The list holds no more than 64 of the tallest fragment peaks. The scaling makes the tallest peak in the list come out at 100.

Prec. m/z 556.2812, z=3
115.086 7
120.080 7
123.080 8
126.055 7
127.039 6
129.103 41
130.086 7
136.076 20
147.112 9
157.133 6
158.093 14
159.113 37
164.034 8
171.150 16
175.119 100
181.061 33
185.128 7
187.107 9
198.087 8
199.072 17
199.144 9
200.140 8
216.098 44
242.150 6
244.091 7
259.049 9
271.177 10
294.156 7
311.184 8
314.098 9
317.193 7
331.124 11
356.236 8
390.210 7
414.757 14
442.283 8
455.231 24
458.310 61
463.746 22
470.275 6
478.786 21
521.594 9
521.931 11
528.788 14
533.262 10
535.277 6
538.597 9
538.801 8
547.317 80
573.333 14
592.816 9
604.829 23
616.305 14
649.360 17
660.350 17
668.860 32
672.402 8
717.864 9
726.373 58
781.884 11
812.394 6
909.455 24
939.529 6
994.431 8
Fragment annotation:
175.119 → y1 +R
458.310 → y4 +AVL
573.333 → y5 +D
672.402 → y6 +V
414.757 → y7^2+ +R
478.786 → y8^2+ +Q
547.317 → y9^2+ +H
604.829 → y10^2+ +D
668.860 → y11^2+ +Q
726.373 → y12^2+ +D
216.098 → b2 +SQ
331.124 → b3 +D
158.093 → y1-NH3
271.177 → y2-NH3
470.275 → y8-NH3^2+
538.801 → y9-NH3^2+
660.350 → y11-NH3^2+
717.864 → y12-NH3^2+
781.884 → y13-NH3^2+
198.087 → b2-H2O
199.072 → b2-NH3
314.098 → b3-NH3
244.091 → int QD
Likeliest peptide: SQDQDHQRVDAVLR (prob. 0.99)
Chemical formula: C67H111N25O25
Precursor error: +2.1 ppm
Source protein: Putative Tol-Pal system protein YbgF (NITMOv2_3693, A0A0K2GGJ8)
Protein's organism: Nitrospira moscoviensis

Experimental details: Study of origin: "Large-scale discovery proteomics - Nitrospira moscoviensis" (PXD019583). This one is from Nitrospira moscoviensis. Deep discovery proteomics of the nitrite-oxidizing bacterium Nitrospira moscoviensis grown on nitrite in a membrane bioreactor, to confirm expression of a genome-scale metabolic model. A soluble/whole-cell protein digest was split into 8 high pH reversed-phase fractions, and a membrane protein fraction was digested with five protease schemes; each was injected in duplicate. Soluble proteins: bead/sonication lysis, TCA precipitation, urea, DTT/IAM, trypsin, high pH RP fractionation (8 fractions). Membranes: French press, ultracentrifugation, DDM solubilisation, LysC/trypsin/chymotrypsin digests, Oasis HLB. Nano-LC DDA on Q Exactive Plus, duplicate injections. Conditions of this sample: strain: M-1; genome: NZ_CP011801.1; material: cells; medium: NOB mineral salts medium with nitrite; setting: membrane bioreactor, steady state; extract: membrane protein fraction (DDM solubilised). Digestion was done with trypsin.